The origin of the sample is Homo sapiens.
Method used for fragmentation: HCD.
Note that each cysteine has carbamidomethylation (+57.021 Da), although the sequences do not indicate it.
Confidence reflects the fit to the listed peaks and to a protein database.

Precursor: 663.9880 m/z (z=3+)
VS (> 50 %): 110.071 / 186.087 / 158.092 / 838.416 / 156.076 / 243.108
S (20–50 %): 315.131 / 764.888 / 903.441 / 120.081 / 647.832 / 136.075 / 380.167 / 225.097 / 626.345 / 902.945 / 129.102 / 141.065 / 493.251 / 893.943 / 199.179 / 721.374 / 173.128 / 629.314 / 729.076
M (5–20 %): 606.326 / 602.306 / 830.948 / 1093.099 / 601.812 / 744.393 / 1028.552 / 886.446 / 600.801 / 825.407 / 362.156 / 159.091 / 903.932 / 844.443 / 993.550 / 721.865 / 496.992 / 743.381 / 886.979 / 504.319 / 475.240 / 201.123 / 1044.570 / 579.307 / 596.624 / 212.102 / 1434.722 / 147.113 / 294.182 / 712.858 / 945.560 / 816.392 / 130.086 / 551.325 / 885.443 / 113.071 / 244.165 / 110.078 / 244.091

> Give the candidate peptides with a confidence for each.
* NAEFSFHEALTHLLHSH 99%

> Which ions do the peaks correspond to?
y1: 156.076
y2: 243.108
y3: 380.167
y4: 493.251
y5: 606.326
y6: 743.381
y7: 844.443
y9: 1028.552
y10++: 579.307
y11++: 647.832
y12++: 721.374
y13++: 764.888
y14++: 838.416
y15++: 902.945
b2: 186.087
b3: 315.131
y2-H2O: 225.097
y3-H2O: 362.156
y4-H2O: 475.240
y15-H2O++: 893.943
a2: 158.092
immonium H: 110.071
immonium F: 120.081
y15++ isotope: 903.441

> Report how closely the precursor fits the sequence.
Theoretical m/z 663.9904; mass error -3.6 ppm.